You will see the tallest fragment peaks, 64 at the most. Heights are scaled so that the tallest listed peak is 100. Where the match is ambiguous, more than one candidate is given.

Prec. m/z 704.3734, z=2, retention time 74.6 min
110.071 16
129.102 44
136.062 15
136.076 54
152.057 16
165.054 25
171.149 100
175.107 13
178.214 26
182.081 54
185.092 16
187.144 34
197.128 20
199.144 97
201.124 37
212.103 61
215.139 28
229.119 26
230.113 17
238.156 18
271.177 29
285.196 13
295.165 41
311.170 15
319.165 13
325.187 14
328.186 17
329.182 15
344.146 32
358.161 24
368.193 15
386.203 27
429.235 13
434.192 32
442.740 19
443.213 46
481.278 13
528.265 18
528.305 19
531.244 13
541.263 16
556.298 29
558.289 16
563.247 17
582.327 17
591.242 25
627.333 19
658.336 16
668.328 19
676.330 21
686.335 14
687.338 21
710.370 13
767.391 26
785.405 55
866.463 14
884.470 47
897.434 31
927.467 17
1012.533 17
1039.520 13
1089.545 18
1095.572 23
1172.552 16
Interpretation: VVEDIATGVQTLY
Confidence: 99%
Mass error: +2.1 ppm
Share of listed intensity explained: 52%
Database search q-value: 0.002
Protein's organism: Homo sapiens
Precursor neutral mass: 1406.732 Da
Residues the ladder does not order: T7-G8
Ions assigned: 171.149 (a(2)) | 199.144 (b(2)) | 212.103 (internal-ATG-H2O) | 785.405 (b(8)) | 182.081 (y(1)) | 136.076 (imm(Y)) | 884.470 (b(9)) | 443.213 (b(4)) | 295.165 (y(2)) | 344.146 (internal-VED) | 556.298 (b(5)) | 386.203 (internal-TGVQ) | 767.391 (b(8)-H2O) | 358.161 (internal-EDI) | 1095.572 (b(11)-H2O) | 528.305 (a(5)) | 627.333 (b(6)) | 230.113 (internal-ATG) | 1012.533 (b(10)) | 328.186 (b(3)) | 329.182 (internal-VQT) | 311.170 (internal-VQT-H2O) | 866.463 (b(9)-H2O) | 710.370 (b(7)-H2O)

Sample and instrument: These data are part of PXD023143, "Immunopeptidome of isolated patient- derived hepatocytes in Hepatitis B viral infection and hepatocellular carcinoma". Material from Homo sapiens was analysed. Sample conditions: extract: HLA-I bound peptides (immunoprecipitation). A protease was not used on the sample before the peptides were measured. Acquired on Orbitrap Fusion Lumos with HCD.